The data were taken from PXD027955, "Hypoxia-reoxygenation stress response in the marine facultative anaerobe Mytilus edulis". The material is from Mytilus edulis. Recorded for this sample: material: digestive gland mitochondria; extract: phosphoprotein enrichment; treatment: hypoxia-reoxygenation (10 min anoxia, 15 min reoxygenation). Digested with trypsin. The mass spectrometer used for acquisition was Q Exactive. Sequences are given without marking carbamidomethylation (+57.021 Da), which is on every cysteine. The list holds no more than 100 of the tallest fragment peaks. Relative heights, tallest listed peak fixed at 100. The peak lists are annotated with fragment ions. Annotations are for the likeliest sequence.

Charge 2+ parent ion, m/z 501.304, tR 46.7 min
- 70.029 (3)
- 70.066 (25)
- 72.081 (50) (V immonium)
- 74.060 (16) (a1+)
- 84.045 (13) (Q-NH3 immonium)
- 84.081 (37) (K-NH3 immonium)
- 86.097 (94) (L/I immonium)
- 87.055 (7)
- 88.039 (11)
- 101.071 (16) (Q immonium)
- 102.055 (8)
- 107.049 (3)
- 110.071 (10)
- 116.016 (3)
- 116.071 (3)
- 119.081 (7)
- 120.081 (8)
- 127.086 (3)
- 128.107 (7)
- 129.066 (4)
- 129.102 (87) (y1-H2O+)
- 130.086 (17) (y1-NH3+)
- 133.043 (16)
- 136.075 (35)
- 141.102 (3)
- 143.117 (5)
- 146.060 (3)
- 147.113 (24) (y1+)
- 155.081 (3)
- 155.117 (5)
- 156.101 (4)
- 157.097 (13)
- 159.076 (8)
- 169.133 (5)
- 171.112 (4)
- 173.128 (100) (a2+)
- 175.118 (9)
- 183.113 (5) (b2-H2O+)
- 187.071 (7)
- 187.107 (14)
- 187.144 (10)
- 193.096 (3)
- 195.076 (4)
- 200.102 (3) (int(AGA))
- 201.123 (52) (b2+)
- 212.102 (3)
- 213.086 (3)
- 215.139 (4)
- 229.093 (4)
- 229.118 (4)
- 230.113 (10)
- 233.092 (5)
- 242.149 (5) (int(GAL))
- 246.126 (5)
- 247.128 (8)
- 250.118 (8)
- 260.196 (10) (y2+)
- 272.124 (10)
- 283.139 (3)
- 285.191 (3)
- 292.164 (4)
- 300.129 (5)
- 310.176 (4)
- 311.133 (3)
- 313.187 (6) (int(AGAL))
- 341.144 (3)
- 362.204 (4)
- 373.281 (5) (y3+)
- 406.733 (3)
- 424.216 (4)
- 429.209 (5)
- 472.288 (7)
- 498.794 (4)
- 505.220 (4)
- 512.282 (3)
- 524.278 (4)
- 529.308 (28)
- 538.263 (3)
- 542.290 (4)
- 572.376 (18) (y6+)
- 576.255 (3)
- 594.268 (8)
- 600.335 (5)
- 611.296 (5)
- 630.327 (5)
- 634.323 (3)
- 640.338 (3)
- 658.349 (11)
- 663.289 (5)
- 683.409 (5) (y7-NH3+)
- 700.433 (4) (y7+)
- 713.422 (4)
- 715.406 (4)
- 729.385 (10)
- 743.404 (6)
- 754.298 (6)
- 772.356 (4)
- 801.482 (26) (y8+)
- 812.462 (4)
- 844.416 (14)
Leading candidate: TVTQAGALLK [confident]
Modifications: none
Elemental formula: C44H80N12O14
Calculated monoisotopic mass: 1000.5917 Da
Explained intensity: 54%
Protein match: GTP:AMP phosphotransferase, mitochondrial (MEDL_46075, A0A8S3TQ79)
Position in protein: 83-92